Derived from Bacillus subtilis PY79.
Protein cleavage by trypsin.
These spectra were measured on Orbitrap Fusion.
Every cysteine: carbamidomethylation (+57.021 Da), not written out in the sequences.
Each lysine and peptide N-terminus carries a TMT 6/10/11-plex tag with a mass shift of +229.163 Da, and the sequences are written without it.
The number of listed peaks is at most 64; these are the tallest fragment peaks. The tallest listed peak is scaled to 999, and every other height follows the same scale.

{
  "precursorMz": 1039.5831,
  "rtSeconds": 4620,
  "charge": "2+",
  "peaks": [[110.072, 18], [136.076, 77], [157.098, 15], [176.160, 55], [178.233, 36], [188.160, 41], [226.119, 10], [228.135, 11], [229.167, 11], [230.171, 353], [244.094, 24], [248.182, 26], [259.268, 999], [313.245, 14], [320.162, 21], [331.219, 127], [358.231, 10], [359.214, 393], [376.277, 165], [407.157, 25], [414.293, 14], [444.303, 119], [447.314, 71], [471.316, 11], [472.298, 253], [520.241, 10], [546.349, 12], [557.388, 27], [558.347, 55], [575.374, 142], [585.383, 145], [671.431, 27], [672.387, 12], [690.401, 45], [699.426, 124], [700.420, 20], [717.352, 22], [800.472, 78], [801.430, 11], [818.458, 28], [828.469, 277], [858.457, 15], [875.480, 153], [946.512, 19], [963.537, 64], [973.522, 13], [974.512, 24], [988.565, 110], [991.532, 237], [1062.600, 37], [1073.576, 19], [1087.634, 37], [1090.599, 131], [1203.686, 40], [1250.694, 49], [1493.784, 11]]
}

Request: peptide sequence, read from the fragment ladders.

The 2+ precursor at m/z 1039.5831 corresponds to a neutral mass of 2077.152 Da.

y ions in order from the C-terminus, measured from water plus a proton (19.018):
y1 376.277: +357.259 = K(+229.16)
y2 447.314: +71.037 = A
y3 575.374: +128.060 = Q
y4 690.401: +115.027 = D
y5 818.458: +128.057 = Q
y6 875.480: +57.022 = G
y7 988.565: +113.085 = L/I
y8 1087.634: +99.069 = V
y9 1250.694: +163.060 = Y
y11 1493.784: +243.090 = a mass that would fit D + Q, or E + N, or G + W
Going from the last y ion to the whole peptide (MH+): 584.37 = a gap that this step does not resolve

b series, N-terminal residue first, counted from a proton (1.007):
b1 359.214: +358.207 = E with the terminal +229.16
b2 472.298: +113.084 = L/I
b3 585.383: +113.085 = L/I
b4 699.426: +114.043 = N
b5 828.469: +129.043 = E
b6 991.532: +163.063 = Y
b7 1090.599: +99.067 = V
b8 1203.686: +113.087 = L/I

Peptide: EILNEYVIGQDQAK | calculated mass: 2077.146 Da. Note that the steps do not separate L from I.

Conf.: almost certain
Fragment ions: {"y1": 376.277, "y2": 447.314, "y3": 575.374, "y4": 690.401, "y5": 818.458, "y6": 875.480, "y7": 988.565, "y8": 1087.634, "y9": 1250.694, "y11": 1493.784, "b1": 359.214, "b2": 472.298, "b3": 585.383, "b4": 699.426, "b5": 828.469, "b6": 991.532, "b7": 1090.599, "b8": 1203.686, "y3-17": 558.347, "y4-18": 672.387, "y5-17": 801.430, "y6-17": 858.457, "b6-18": 973.522, "b6-17": 974.512, "b7-17": 1073.576, "a1": 331.219, "a2": 444.303, "a3": 557.388, "a4": 671.431, "a5": 800.472, "a6": 963.537, "a7": 1062.600, "int LN": 228.135, "int NE": 244.094, "int NEY": 407.157, "int LNEY": 520.241, "imm(Y)": 136.076, "whole tag": 230.171}